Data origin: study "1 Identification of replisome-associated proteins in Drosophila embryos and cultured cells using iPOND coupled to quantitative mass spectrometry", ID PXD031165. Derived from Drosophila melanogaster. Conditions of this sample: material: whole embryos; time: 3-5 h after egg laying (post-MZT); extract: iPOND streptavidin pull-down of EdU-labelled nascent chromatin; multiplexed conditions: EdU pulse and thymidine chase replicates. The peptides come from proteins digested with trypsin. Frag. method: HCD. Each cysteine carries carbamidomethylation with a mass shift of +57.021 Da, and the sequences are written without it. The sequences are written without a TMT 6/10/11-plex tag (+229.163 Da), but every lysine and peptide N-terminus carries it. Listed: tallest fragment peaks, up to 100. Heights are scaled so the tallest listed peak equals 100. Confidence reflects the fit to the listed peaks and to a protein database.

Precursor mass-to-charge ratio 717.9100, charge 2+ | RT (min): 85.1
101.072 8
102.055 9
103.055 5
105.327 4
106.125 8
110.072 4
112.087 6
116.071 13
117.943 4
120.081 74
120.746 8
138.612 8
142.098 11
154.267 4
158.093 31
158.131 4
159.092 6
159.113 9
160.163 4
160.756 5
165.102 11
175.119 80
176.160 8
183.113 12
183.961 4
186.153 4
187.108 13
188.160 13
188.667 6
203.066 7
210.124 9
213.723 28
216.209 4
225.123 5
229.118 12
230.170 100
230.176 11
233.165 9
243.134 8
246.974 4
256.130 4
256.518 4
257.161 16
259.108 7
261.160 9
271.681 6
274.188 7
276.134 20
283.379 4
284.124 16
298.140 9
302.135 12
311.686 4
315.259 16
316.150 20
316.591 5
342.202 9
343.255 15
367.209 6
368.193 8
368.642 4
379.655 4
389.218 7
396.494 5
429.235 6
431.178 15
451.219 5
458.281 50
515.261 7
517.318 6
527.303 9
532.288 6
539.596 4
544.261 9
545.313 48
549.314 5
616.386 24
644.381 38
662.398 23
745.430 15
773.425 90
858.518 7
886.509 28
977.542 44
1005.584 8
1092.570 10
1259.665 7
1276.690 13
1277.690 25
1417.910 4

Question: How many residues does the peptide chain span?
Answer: The peptide has 10 residues.

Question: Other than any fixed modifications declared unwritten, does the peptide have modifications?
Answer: No, none to report.

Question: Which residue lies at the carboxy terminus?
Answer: R = arginine.

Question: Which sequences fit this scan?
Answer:
1) LDSVELFQVR, confident, 99%

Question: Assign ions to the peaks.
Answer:
230.170: cleaved tag
773.425: b5
175.119: y1
120.081: imm. F
458.281: b2
545.313: b3
977.542: y8
644.381: b4
158.093: y1-NH3
886.509: b6
616.386: a4
662.398: y5
316.150: SVE internal
276.134: FQ internal
315.259: a1
284.124: DSV-H2O internal
257.161: y2-NH3
745.430: a5
343.255: b1
431.178: DSVE internal
187.108: SV internal
302.135: DSV internal
229.118: VE internal
1092.570: y9
102.055: imm. E
159.113: SV-CO internal
298.140: SVE-H2O internal
261.160: LF internal
527.303: b3-H2O
342.202: VEL internal
233.165: LF-CO internal
101.072: imm. Q
243.134: EL internal
203.066: DS internal
858.518: a6
389.218: LFQ internal
274.188: y2
429.235: SVEL internal
517.318: a3
532.288: y4-NH3
112.087: imm. R-NH3
225.123: EL-H2O internal
549.314: y4

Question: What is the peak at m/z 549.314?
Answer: m/z 549.314 represents y4, namely the last 4 residues (FQVR), charge 1+.

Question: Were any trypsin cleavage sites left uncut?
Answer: There are none.

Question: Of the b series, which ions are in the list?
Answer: b1, b2, b3, b4, b5 and b6.

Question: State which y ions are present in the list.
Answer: y1, y2, y4, y5, y8 and y9.